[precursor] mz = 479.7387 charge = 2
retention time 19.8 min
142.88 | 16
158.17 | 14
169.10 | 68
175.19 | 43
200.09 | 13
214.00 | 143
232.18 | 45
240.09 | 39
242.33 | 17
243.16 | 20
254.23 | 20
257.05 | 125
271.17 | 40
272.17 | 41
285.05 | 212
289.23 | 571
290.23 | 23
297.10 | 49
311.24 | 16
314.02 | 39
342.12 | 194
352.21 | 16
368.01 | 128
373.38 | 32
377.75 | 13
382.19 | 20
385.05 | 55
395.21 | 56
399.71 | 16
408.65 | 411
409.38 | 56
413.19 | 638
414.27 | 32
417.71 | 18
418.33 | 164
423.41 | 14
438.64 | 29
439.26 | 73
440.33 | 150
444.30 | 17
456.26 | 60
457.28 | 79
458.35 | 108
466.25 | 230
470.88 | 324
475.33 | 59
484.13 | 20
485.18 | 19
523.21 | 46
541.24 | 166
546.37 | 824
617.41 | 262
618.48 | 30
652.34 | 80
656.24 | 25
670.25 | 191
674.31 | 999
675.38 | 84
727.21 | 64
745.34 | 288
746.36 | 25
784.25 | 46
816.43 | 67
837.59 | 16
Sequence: AAAAGAAGEGGR
ID confidence: near certain
Lower-ranked matches: none found
PTMs: none; Error: +0.0 ppm; Share of listed intensity explained: 85%; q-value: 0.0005; Measured neutral mass: 957.463 Da; Peptide ends: one end was not made by the enzyme
Peak labels: 674.31 y8+ | 546.37 y6+ | 413.19 b6+ | 289.23 y3+ | 408.65 y10++ | 470.88 precursor-H2O++ | 745.34 y9+ | 617.41 y7+ | 466.25 b7-H2O+ | 285.05 b4+ | 342.12 b5+ | 670.25 b9+ | 541.24 b8+ | 418.33 y4+ | 214.00 b3+ | 257.05 a4+ | 675.38 y8+ iso1 | 652.34 b9-H2O+ | 457.28 y5-H2O+ | 816.43 y10+ | 456.26 a7+ | 475.33 y5+ | 395.21 b6-H2O+ | 523.21 b8-H2O+ | 784.25 b11+ | 232.18 y2+ | 175.19 y1+ | 272.17 y3-NH3+ | 271.17 y3-H2O+ | 314.02 a5+ | 414.27 b6+ iso1 | 618.48 y7+ iso1 | 746.36 y9+ iso1 | 656.24 y8-H2O+

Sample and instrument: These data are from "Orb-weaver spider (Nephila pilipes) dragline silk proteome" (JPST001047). Species: Nephila pilipes. Experimental condition: material: dragline silk. Peptides were produced with trypsin as the protease. The mass spectrometer was LTQ Orbitrap. The fragment scans are low resolution (about ±0.5 m/z).